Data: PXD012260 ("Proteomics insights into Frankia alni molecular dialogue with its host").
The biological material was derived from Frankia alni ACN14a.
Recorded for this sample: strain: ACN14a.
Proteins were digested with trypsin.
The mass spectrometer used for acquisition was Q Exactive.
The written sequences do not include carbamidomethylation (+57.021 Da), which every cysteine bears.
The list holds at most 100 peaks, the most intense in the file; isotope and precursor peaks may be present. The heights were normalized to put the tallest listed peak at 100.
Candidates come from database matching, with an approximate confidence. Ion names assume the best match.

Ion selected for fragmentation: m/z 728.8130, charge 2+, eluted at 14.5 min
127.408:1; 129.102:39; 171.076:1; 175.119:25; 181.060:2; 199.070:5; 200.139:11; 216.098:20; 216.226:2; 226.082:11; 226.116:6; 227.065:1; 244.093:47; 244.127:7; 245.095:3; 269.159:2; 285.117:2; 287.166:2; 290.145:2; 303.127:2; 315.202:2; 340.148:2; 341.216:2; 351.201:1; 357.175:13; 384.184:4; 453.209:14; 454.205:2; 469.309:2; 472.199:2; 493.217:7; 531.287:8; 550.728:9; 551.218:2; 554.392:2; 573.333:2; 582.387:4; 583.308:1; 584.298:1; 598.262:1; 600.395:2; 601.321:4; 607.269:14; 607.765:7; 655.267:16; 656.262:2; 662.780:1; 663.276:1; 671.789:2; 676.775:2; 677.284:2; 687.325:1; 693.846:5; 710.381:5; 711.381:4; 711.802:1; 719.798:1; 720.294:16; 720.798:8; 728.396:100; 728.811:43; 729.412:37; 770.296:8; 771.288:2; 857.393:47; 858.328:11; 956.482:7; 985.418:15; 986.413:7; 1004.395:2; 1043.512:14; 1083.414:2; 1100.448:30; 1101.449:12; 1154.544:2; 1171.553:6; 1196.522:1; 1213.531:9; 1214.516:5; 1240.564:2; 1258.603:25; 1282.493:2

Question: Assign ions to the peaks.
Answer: y1 +R 175.12; y2 +D 290.15; y3 +Y 453.21; y5 +SD 655.27; y6 +D 770.30; y8 +KS 985.42; y8++ 493.22; y9 +D 1100.45; y9++ 550.73; y10 +I 1213.53; y10++ 607.27; y11++ +E 671.79; b2 +NE 244.09; b3 +I 357.18; b4 +D 472.20; b6 +KS 687.33; b11 1282.49; y9-NH3 1083.41; y10-NH3 1196.52; y10-H2O++ 598.26; y11-H2O++ 662.78; b2-H2O 226.08; b2-NH3 227.07; b3-NH3 340.15; a2 216.10; precursor-H2O++ 719.80; precursor-NH3++ 720.29; precursor++ 728.81; internal DK 244.13; b2 13C 245.10; y11-H2O++ 13C 663.28; precursor-NH3++ 13C 720.80; y8 13C 986.41; y9 13C 1101.45

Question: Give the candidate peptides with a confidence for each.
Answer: NEIDKSDSDYDR
Chance of being right: 99%
Looks chimeric with: AKSQSVPNDNIER, 2+, precursor 729.37. Ions: b2 200.14; y4 531.29; y8 956.48; y9 1043.51; y11 1258.60